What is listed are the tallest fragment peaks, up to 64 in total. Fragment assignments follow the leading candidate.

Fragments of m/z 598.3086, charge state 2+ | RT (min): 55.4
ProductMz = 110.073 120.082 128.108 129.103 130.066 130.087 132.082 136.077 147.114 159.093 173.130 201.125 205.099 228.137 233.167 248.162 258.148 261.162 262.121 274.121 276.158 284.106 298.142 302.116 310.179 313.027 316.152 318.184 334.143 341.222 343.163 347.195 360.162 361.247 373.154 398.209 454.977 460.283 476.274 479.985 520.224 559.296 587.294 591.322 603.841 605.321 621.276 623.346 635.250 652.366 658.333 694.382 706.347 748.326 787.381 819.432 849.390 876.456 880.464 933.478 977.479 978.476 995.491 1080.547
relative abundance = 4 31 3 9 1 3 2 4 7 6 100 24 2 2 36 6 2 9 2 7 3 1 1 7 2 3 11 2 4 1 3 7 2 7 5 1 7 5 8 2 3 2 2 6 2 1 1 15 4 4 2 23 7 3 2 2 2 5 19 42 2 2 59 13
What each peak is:
ion	m/z
immonium F	120.082
y_1-H2O	129.103
y_1-NH3	130.087
y_1	147.114
immonium W	159.093
a_2	173.130
b_2	201.125
y_2	248.162
internal DW-CO	274.121
b_3-H2O	298.142
internal DW	302.116
b_3	316.152
internal AFD	334.143
y_3	361.247
internal DWA	373.154
y_4	476.274
internal DWAF	520.224
y_5	623.346
y_6	694.382
y_7	880.464
y_8-H2O	977.479
y_8-H2O isotope	978.476
y_8	995.491
Peptide: TVDWAFDLTK - 99%
Backbone bonds with an ion: 8 of 9
Measured neutral mass: 1194.603 Da
Order not shown by the fragments: T1-V2

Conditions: The origin of the sample is Homo sapiens. Method used for fragmentation: HCD.